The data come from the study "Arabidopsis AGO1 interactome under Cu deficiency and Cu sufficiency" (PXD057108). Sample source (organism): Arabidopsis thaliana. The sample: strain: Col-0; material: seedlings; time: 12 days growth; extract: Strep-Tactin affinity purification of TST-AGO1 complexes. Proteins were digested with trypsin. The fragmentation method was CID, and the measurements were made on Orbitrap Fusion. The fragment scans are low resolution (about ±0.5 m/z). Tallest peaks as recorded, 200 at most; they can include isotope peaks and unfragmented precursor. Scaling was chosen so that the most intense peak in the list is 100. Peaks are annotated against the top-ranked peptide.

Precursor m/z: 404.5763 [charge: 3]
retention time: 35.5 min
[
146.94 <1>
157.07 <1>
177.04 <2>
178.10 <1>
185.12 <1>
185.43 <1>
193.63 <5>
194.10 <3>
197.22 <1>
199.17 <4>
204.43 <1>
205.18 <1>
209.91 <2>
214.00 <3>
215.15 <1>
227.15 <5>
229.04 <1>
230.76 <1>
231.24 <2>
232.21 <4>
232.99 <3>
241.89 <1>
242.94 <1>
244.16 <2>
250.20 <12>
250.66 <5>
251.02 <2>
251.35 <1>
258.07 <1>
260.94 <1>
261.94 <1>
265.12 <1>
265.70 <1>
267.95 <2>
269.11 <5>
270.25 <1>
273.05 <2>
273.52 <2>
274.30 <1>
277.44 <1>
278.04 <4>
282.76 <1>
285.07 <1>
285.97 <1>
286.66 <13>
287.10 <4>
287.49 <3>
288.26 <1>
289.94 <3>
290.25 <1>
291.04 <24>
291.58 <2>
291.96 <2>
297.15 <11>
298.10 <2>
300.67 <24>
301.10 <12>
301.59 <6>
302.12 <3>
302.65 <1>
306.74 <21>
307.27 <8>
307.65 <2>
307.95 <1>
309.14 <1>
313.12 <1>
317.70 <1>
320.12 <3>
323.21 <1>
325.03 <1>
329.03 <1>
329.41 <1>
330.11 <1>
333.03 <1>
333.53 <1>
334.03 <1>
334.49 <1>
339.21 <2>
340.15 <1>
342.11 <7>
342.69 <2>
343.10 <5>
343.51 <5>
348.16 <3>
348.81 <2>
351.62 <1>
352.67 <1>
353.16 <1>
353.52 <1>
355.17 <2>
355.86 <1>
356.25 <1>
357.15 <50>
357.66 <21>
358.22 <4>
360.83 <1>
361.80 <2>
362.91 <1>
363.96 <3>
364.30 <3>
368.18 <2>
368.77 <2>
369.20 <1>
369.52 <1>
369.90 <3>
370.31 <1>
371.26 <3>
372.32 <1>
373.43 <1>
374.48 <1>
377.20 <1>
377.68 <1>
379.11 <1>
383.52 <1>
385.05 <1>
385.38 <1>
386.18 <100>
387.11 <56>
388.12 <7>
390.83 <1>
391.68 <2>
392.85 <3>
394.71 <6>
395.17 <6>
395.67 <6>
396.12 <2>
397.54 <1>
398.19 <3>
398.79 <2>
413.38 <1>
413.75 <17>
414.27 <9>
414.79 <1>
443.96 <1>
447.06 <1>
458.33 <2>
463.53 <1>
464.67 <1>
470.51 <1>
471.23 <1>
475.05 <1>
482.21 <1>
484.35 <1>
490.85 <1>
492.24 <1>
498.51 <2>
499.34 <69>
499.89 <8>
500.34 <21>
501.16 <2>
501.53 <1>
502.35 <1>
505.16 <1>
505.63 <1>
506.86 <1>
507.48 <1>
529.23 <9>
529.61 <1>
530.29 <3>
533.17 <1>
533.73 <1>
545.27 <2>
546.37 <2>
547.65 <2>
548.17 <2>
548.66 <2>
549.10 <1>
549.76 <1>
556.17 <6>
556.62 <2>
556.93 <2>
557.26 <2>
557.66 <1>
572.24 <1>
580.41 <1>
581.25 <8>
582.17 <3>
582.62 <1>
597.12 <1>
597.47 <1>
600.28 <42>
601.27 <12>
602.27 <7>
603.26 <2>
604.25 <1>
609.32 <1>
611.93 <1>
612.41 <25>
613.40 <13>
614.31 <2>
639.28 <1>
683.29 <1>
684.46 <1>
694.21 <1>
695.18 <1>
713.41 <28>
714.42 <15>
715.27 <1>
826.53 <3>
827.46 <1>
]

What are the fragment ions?
y4 = 386.18, y5 = 499.34, y5²⁺ = 250.20, y6 = 612.41, y6²⁺ = 306.74, b5 = 529.23, b6 = 600.28, b6²⁺ = 300.67, b7 = 713.41, b7²⁺ = 357.15, b8 = 826.53, b8²⁺ = 413.75, b6 M+1 = 601.27, y6 M+1 = 613.40, b7 M+1 = 714.42, b8 M+1 = 827.46

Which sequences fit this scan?
SRVDAAIIPAAK
Match confidence: near certain
Lower-ranked matches: nothing close

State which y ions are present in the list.
y4, y5 and y6.

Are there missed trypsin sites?
The missed-cleavage count is 1, with no cut after R2.